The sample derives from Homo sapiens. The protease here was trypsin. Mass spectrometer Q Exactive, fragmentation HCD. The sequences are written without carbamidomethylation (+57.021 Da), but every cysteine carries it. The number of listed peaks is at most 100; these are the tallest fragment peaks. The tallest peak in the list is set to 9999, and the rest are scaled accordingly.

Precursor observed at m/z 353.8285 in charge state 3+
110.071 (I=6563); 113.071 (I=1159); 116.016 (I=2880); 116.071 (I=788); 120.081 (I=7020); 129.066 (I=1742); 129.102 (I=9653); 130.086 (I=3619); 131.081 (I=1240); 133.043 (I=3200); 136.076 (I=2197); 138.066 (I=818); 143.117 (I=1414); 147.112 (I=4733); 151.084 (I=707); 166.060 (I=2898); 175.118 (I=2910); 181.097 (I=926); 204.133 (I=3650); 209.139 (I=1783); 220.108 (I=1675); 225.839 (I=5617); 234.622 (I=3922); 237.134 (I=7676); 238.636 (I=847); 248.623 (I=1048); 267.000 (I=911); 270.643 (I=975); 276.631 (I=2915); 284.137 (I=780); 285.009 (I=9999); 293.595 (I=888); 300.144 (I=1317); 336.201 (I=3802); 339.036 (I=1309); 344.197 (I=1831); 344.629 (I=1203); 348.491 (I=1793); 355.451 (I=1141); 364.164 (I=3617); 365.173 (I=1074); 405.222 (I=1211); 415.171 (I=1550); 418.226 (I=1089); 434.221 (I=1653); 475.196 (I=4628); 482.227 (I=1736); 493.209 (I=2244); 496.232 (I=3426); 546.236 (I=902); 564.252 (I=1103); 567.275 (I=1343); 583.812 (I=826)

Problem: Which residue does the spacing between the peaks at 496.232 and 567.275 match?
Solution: gap=71.043; residue=alanine (A); residue mass=71.037

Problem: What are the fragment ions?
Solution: immonium H (110.07); y1-18 (129.10); y1-17 (130.09); immonium C(cam) (133.04); y1 (147.11); y2 (204.13); a2 (209.14); b2 (237.13); b4^2 (248.62); b5^2 (284.14); b3 (336.20); y3 (364.16); y4-18 (475.20); y4 (493.21); b4 (496.23); y5-18 (546.24); y5 (564.25); b5 (567.28)

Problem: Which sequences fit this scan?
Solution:
1. VHVCAECGK | near certain, 99%

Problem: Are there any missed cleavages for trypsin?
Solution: Missed sites: 0.

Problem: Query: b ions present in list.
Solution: b2, b3, b4 and b5.

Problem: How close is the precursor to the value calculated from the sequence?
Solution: The error is -0.1 ppm relative to the theoretical m/z of 353.8285.